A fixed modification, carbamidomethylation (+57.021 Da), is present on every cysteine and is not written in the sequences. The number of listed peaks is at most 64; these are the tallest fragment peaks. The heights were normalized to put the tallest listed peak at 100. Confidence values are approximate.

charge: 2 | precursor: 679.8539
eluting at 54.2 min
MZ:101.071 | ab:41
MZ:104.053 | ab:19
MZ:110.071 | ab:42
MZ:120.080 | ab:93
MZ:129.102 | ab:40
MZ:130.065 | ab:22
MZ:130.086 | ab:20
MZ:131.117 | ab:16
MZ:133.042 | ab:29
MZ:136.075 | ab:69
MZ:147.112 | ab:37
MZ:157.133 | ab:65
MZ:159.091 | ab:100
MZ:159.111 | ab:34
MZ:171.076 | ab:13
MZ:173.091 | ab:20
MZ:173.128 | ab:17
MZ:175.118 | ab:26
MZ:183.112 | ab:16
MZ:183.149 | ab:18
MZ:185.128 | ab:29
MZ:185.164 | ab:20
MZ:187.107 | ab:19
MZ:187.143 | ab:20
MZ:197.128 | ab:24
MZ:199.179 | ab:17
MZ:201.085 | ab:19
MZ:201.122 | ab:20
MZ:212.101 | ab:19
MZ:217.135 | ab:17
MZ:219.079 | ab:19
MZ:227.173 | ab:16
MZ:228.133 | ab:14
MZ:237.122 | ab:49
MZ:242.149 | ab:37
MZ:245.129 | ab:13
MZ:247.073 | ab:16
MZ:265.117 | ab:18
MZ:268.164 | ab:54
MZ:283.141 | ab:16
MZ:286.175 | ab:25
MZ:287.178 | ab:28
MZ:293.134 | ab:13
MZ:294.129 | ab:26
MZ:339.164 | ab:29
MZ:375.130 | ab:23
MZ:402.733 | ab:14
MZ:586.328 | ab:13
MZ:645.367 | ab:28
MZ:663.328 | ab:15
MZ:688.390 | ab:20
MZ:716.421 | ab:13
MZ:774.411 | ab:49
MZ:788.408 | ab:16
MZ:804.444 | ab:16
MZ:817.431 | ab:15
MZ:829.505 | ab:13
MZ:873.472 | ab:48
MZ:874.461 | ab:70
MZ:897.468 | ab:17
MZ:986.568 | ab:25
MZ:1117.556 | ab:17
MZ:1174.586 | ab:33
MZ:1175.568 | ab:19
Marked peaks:
mz,ion
147.11,y1 +K
688.39,y6
817.43,y7 +E
874.46,y8 +G
1117.56,y10 +GW
1174.59,y11 +G
185.13,b2 +AL
242.15,b3 +G
129.10,y1-18
130.09,y1-17
157.13,a2
228.13,internal LGG
101.07,imm Q
159.09,imm W
ID: ALGGWGELQNSVK 0.99
Mods: none
Theoretical neutral mass: 1357.6990 Da
Cleavages seen: 6 of 12
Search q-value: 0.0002
Source protein: Leukotriene A-4 hydrolase (LTA4H, P09960)
Residues: 343-355
Species: Homo sapiens
Cleavage: one end was not made by the enzyme
Order not fixed by the main ion series: A1-L2, G4-W5, L8-V12

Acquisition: The biological material was derived from Homo sapiens. Experimental condition: material: saliva. Protein digestion was performed with trypsin. Instrument: Q Exactive, HCD.